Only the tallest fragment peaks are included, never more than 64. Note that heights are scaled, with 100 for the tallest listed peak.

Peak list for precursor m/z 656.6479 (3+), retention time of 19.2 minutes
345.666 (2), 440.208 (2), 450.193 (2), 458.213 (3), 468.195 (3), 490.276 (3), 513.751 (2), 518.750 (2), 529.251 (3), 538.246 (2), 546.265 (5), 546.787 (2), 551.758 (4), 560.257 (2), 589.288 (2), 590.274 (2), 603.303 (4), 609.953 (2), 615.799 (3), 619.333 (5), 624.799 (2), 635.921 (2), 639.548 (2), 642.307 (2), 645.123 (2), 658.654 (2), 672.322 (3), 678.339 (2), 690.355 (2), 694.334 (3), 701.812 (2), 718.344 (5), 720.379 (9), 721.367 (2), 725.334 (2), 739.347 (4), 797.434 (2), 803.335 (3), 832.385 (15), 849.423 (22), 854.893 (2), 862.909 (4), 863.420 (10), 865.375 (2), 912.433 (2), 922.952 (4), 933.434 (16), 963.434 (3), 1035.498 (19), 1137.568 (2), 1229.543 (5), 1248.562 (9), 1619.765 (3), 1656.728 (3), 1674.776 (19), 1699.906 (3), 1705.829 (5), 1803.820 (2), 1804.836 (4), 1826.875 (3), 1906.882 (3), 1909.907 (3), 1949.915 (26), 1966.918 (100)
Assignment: GWSHIHNTWETEETLK, 99%
Chemical formula: C88H126N24O28
Calculated monoisotopic mass: 1966.9173 Da
Precursor error: +2.3 ppm
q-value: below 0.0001
Measured neutral mass: 1966.922 Da
Annotation: 849.42 y7 | 1035.50 y8 | 933.43 b8 | 832.39 b7 | 720.38 y6 | 1248.56 b10 | 718.34 b6 | 619.33 y5 | 1804.84 b15-H2O iso1 | 862.91 y14++ | 468.20 b4 | 1619.77 y13-H2O | 458.21 b8-H2O++ | 694.33 y11++ | 560.26 b9++ | 1803.82 b15-H2O | 440.21 a4 | 450.19 b4-H2O

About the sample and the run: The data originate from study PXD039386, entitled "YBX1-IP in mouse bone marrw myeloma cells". The biological source of the sample is Mus musculus. Sample details: material: bone marrow myeloma cells; treatment: immunoprecipitation with anti-YBX1 antibody; extract: YBX1 immunoprecipitate, in-gel trypsin digest. The peptides result from digestion with trypsin. MS2 spectra: CID, acquired on Q Exactive HF.